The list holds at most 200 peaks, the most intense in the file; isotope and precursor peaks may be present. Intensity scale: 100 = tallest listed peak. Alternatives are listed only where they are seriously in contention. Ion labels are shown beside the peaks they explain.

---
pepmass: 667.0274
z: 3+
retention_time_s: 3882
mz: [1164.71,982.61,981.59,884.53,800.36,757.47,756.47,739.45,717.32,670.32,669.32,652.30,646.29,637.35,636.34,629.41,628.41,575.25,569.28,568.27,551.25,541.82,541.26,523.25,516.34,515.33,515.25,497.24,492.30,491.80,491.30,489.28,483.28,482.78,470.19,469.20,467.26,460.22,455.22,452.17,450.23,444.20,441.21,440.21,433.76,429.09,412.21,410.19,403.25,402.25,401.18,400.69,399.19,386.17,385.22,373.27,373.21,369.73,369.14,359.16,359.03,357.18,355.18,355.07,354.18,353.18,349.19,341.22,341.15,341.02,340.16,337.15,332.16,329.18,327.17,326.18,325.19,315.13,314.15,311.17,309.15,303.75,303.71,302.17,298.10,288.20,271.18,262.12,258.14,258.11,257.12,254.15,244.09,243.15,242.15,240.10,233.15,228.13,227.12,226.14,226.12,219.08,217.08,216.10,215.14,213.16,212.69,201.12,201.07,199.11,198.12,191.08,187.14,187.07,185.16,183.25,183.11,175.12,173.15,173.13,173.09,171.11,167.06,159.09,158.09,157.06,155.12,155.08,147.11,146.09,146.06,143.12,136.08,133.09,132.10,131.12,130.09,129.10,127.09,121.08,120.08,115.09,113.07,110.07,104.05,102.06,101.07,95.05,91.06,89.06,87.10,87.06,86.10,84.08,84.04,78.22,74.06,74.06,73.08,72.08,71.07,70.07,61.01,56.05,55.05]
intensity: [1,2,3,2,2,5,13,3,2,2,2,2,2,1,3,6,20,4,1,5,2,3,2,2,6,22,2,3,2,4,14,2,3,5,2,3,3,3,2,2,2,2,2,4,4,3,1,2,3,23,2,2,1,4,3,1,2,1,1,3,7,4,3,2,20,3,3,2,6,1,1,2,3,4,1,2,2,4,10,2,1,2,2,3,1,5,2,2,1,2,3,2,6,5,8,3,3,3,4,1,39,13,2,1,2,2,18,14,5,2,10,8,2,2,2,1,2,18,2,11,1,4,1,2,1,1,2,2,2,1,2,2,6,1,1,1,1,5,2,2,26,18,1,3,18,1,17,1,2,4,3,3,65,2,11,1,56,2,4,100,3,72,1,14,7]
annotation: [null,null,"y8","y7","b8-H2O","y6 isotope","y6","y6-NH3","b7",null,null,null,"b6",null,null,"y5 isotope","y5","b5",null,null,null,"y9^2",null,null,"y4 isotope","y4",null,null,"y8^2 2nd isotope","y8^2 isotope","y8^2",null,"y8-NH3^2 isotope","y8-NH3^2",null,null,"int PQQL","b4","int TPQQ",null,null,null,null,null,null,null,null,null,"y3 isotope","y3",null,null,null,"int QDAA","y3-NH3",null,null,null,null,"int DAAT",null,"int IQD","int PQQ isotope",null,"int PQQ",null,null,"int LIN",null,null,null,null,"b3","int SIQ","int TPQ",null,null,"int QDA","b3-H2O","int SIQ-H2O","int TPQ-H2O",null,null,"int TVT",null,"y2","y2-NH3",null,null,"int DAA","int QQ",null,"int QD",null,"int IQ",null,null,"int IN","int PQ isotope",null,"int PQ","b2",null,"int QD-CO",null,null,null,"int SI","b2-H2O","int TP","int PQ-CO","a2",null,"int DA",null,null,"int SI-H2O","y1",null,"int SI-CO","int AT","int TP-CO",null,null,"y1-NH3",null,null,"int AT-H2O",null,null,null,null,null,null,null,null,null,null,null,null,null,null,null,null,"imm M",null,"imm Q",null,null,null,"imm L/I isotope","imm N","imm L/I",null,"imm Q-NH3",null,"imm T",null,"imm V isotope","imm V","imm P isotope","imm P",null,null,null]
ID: MSIQDAATVTPQQLINIR
How sure: high
Modifications: none; Bonds covered: 15 of 17; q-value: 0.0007; Protein match: DNA-directed RNA polymerase subunit beta (rpoB, A0A3F3HHE0); Order not fixed by the main ion series: M1-S2, T8-V9

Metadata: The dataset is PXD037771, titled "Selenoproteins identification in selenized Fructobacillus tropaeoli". Source organism: Fructobacillus tropaeoli. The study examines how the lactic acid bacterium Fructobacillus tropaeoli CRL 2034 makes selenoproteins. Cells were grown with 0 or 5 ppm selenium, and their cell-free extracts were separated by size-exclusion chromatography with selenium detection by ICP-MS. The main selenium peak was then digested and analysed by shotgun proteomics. Cleaved with trypsin. The measurements used Q Exactive HF as the mass spectrometer and HCD for fragmentation.